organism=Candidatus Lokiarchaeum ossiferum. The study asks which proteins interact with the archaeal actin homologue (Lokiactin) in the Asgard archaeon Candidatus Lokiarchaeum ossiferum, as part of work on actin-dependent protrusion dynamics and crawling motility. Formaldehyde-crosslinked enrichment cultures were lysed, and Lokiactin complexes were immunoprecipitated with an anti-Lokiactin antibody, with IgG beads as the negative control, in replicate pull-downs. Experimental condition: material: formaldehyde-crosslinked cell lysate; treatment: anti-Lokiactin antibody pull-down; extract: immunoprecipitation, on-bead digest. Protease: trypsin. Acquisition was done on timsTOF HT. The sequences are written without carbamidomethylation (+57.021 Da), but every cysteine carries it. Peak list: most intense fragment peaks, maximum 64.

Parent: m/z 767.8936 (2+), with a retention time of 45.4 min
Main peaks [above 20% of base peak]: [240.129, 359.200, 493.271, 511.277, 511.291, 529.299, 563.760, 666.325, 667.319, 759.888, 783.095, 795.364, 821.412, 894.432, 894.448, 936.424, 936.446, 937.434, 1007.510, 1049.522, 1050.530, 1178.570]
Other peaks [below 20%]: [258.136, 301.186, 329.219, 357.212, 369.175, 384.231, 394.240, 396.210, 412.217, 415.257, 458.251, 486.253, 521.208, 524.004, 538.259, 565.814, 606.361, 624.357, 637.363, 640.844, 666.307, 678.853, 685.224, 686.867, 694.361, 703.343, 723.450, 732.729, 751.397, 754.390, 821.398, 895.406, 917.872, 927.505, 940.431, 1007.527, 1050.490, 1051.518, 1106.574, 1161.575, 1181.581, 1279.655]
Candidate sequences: {"GTVVELDDNQFGIK": 0.90}
PTMs: none | Molecular formula: C67H107N17O24 | Error: +3.4 ppm | Bonds covered: 4 of 13 | Species: Candidatus Lokiarchaeum | Neutral mass: 1533.773 Da | Order taken from the database: G1-V4, D8-K14
Labelled peaks: 1178.570: y10, 936.446: y8, 1050.530: y9 M+1, 1049.522: y9, 821.412: y7, 329.219: a4, 357.212: b4, 486.253: b5
Likely also present: AGVTTVIVEGAEAYR (2+), giving 529.299: b6, 538.259: y4, 795.364: y7, 894.432: y8, 927.505: b10, 1007.510: y9, 1106.574: y10